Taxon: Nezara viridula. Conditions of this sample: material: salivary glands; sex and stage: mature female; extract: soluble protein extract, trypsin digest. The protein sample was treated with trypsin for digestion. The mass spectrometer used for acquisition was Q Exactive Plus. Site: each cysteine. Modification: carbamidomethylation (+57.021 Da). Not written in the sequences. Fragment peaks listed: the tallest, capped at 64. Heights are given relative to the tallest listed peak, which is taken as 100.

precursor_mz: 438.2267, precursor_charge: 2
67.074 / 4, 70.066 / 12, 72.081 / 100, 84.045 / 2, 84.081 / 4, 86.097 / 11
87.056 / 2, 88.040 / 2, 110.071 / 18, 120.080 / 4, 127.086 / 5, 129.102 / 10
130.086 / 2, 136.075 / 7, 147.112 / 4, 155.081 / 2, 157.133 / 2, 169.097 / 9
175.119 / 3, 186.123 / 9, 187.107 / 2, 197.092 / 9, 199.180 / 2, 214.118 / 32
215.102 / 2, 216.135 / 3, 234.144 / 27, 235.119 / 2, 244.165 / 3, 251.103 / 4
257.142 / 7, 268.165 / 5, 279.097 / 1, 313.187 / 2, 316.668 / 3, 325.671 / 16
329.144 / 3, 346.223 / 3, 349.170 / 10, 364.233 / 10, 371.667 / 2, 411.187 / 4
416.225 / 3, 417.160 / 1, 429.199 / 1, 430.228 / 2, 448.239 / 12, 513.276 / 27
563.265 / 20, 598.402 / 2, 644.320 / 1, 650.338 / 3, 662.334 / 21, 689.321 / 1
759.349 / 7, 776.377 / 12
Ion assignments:
ion	m/z
y1	147.112
y2	234.144
y3	349.170
y4	448.239
y5	563.265
y6	662.334
y7	776.377
b2	214.118
b3	313.187
y1-H2O	129.102
y1-NH3	130.086
y2-H2O	216.135
y4-H2O	430.228
y6-H2O	644.320
y7-NH3	759.349
b2-NH3	197.092
b4-NH3	411.187
a2	186.123
int VD-CO	187.107
int VD	215.102
int NVD	329.144
int DVDS	417.160
int VDVD	429.199
V immonium	72.081
K-NH3 immonium	84.081
N immonium	87.056
D immonium	88.040
Interpretation: VNVDVDSK
P(correct): 0.99
Not ruled out: none
Modified residues: none; Chemical formula: C36H62N10O15; Monoisotopic mass: 874.4396 Da; Error: -0.9 ppm; Share of listed intensity explained: 64%; Bond coverage: 7 of 7; Species: Nezara viridula; Observed mass: 874.439 Da; Order not fixed by the main ion series: none